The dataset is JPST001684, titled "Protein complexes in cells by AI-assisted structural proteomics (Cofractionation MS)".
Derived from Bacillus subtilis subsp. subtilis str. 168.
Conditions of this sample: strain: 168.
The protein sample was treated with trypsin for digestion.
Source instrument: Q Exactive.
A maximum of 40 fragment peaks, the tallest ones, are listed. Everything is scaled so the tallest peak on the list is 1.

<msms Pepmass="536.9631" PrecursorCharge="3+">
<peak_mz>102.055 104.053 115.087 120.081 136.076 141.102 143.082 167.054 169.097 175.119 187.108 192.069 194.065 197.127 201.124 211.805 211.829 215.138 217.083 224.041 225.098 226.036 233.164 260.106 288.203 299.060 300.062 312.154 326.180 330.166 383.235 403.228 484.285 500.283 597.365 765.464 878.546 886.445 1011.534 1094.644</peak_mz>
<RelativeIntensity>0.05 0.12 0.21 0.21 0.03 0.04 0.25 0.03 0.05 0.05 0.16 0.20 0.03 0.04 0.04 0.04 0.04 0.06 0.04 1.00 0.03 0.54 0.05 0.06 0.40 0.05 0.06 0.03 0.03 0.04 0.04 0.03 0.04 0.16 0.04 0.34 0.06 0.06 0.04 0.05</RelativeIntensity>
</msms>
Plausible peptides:
  AAAGMLSELPAISHLK | 0.90
PTMs: none | Calculated mass: 1607.8705 Da | Error: -1.9 ppm | Bond coverage: 5 of 15 | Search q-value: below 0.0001 | Source protein: Coproporphyrinogen III oxidase (cgoX, P32397) | Organism: Bacillus subtilis | Residues whose order the peaks leave open: A3-E8, P10-A11, S13-K16
Assignments:
ion	m/z
E immonium	102.055
M immonium	104.053
a(2)	115.087
b(2)	143.082
internal AGM	260.106
internal LSE-H2O	312.154
internal LSE	330.166
y(7)++	383.235
y(4)	484.285
y(5)	597.365
y(7)	765.464
y(8)	878.546